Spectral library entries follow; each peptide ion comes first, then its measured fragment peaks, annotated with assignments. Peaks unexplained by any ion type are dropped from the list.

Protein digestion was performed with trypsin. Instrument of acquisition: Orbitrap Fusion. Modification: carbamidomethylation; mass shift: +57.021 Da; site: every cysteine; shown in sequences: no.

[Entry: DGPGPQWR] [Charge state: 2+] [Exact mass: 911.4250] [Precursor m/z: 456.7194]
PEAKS
127.087 <11.02%> internal GP-CO
145.061 <5.83%> a2
155.081 <12.66%> internal GP
173.056 <2.57%> b2
175.119 <16.28%> y1
212.103 <2.33%> internal GPG
226.118 <4.71%> internal PQ
252.098 <10.07%> b3-H2O
270.107 <2.94%> b3
285.144 <2.87%> y4-NH3(2+)
293.658 <21.39%> y4(2+)
309.119 <2.37%> b4-H2O
322.169 <3.22%> y5(2+)
327.129 <2.44%> b4
344.172 <6.04%> y2-NH3
361.197 <13.13%> y2
370.695 <40.04%> y6(2+)
472.229 <3.05%> y3-NH3
489.257 <7.46%> y3
569.284 <4.22%> y4-NH3
586.310 <81.59%> y4
626.306 <7.60%> y5-NH3
643.331 <100.00%> y5
740.384 <18.84%> y6
//
Estimated probability: 99%

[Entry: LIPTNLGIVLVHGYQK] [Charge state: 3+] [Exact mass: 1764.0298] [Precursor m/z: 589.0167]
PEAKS
129.102 <8.25%> y1-H2O
171.113 <18.09%> internal LG
199.107 <21.26%> internal PT
199.180 <100.00%> a2
227.175 <20.45%> b2
295.140 <17.11%> internal PTN-H2O
313.150 <38.77%> internal PTN
398.239 <18.15%> internal NLGI
426.235 <11.40%> internal IPTN
438.234 <8.97%> y3
495.255 <16.28%> y4
596.340 <23.19%> internal PTNLGI
632.315 <28.22%> y5
731.386 <25.29%> y6
769.939 <18.85%> y14(2+)
844.468 <28.96%> y7
943.538 <21.56%> y8
1056.618 <10.08%> y9
1113.647 <33.72%> y10
1226.719 <13.98%> y11
//
Estimated probability: 99%